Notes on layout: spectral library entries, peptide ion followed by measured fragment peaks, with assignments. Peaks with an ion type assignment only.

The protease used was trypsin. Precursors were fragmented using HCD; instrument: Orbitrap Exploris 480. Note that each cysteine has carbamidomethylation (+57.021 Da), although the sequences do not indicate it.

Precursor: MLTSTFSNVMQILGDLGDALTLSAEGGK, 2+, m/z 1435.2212
261.1570:35.4 y3,390.1989:22.0 y4
461.2361:34.1 y5,548.2673:82.9 y6
661.3549:46.6 y7,762.4001:62.5 y8
875.4913:20.2 y9,946.5234:42.3 y10
964.4517:15.8 b9-NH3,981.4719:35.1 b9
1061.5447:15.7 y11,1118.5680:49.1 y12
1231.6504:43.3 y13,1346.6816:25.0 y14
1403.7030:100.0 y15,1516.7859:81.2 y16
1629.8665:36.0 y17,1888.9624:30.8 y19
1889.9618:40.2 y19 isotope
Probability correct: 0.99

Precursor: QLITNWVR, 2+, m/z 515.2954
159.0918:5.1 immonium W,175.1191:26.1 y1
187.1451:4.1 IT-CO internal,197.1283:32.4 IT-H2O internal
214.1551:40.2 a2,215.1390:3.8 IT internal
216.0979:4.1 TN internal,224.1391:34.6 b2-H2O
225.1238:4.6 b2-NH3,242.1494:10.8 b2
257.1620:2.8 y2-NH3,274.1870:9.4 y2
301.1305:2.8 NW internal,329.1823:2.6 ITN internal
337.2259:4.1 b3-H2O,338.2090:3.4 b3-NH3
355.2361:3.8 b3,402.1790:3.1 TNW internal
439.2553:4.2 b4-NH3,443.2423:3.8 y3-NH3
460.2658:15.9 y3,506.2898:47.8 p-H2O++
552.3149:3.6 b5-H2O,557.2867:5.7 y4-NH3
574.3100:31.8 y4,658.3329:6.7 y5-NH3
675.3569:100.0 y5,788.4413:89.7 y6
901.5287:11.2 y7
Probability correct: 0.99